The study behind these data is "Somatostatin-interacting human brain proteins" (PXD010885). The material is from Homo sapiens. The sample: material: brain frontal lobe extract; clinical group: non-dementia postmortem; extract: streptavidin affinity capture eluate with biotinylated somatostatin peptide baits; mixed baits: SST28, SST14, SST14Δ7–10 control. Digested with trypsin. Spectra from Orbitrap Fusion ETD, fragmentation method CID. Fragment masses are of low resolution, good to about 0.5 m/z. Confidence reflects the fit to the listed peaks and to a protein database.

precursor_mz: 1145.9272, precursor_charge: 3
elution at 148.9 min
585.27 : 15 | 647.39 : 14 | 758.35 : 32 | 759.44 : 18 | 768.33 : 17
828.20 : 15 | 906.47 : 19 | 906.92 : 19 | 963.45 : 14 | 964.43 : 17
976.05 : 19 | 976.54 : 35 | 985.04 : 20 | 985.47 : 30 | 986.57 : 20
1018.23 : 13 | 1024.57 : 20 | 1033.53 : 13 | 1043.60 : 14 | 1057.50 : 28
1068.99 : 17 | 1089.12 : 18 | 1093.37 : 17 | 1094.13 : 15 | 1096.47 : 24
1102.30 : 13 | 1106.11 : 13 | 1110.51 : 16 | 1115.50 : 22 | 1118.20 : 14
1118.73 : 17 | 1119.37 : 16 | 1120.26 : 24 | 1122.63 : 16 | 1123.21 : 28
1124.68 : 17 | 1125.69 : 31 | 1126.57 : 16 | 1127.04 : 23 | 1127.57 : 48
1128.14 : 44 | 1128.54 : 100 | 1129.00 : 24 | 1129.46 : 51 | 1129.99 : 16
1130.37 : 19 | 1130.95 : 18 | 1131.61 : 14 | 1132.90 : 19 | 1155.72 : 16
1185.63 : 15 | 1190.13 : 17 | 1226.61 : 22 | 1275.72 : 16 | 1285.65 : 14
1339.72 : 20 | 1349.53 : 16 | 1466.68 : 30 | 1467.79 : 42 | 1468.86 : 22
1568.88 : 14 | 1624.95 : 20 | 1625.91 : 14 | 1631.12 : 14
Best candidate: [iTRAQ8plex]-DVVFNYLHATAFQGTPLAQAVEGPSENVR as its M+1 isotope
Confidence in the match: 45%
Alternative assignments: [iTRAQ8plex]-DVVFNYLHATAFQGTPLAQ[Deamidated]AVEGPSENVR [15%]; [iTRAQ8plex]-DVVFNYLHATAFQ[Deamidated]GTPLAQAVEGPSENVR [10%]; [iTRAQ8plex]-DVVFN[Deamidated]YLHATAFQGTPLAQAVEGPSENVR [10%]; other [20%]
Neutral mass: 3434.760 Da (M+1 peak)
Ion assignments, taking the likeliest candidate:
m/z 1127.57: a7
m/z 758.35: y7
m/z 1125.69: b18++
m/z 1466.68: y14
m/z 985.47: b15++
m/z 1057.50: y10
m/z 1024.57: b6-H2O or b16-H2O++
m/z 1624.95: y16
m/z 976.05: b15-H2O++
m/z 759.44: y7 M+1
m/z 768.33: b11++
m/z 1155.72: b7
m/z 1275.72: b8-NH3
m/z 1185.63: y11
m/z 1625.91: y16 M+1
m/z 1631.12: b28++
m/z 1033.53: b16++